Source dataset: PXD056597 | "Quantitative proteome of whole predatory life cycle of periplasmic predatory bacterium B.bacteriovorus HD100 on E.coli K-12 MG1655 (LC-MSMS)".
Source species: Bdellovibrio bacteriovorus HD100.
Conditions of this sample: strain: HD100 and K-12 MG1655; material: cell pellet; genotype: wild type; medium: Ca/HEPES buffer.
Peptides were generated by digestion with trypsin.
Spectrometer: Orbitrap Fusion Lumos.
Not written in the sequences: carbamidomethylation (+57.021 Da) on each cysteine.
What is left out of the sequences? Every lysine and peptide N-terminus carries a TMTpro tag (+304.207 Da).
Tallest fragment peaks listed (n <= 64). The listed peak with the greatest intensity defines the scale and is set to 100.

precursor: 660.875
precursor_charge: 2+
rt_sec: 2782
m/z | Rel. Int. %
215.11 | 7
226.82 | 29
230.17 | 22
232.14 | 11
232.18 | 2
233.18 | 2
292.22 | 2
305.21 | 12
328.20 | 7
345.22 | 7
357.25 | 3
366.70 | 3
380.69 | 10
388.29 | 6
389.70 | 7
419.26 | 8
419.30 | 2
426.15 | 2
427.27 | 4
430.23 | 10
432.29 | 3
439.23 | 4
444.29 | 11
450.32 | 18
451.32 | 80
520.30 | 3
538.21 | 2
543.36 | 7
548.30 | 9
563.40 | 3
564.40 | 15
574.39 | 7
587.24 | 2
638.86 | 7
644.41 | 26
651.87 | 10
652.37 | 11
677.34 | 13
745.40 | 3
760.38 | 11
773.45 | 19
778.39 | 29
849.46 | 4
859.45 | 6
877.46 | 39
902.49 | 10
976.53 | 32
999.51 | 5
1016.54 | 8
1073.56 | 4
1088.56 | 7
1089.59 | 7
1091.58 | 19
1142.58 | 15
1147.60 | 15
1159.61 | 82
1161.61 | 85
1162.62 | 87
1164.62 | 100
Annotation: y2 +GR at 232.14, y3 +I at 345.22, y4 +V at 444.29, y5 +V at 543.36, y6 +T at 644.41, y7 +E at 773.45, y8 +E at 902.49, b1 +N at 419.26, b2 +E at 548.30, b3 +E at 677.34, b4 +T at 778.39, b5 +V at 877.46, b6 +V at 976.53, y2-NH3 at 215.11, y3-NH3 at 328.20, y4-NH3 at 427.27, b4-H2O at 760.38, b5-H2O at 859.45, a2 at 520.30, a5 at 849.46, parent-H2O++ at 651.87, parent-NH3++ at 652.37, cleaved tag at 305.21
Candidate peptides:
- NEETVVIGR - 99%
PTMs: only the fixed ones; Formula: C50[13C]7H98N14[15N]2O19; Share of listed intensity explained: 30%; Backbone bonds with an ion: 7 of 8; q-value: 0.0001; Organism: Bdellovibrio bacteriovorus